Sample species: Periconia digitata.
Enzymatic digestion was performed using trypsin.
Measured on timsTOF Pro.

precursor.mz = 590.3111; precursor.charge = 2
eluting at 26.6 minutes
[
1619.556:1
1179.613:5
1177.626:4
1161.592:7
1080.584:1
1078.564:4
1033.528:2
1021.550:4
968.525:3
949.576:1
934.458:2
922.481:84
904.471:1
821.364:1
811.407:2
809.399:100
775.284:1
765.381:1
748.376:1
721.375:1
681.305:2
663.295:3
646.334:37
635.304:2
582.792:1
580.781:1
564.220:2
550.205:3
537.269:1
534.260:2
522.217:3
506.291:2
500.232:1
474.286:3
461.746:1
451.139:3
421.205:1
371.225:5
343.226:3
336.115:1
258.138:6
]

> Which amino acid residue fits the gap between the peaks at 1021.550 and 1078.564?
Measured gap 57.014 versus residue mass 57.021: a match to glycine (G).

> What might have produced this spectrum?
TGVIYGDDVLK
Assignment confidence: 0.99
Also possible: none found

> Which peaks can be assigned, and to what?
258.138 b3, 336.115 int. YGD, 371.225 b4, 461.746 y8(2+), 474.286 y4, 646.334 y6, 809.399 y7, 821.364 b8, 904.471 y8-18, 922.481 y8, 1021.550 y9, 1033.528 b10, 1078.564 y10, 1179.613 precursor

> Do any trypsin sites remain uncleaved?
Missed cleavages: none.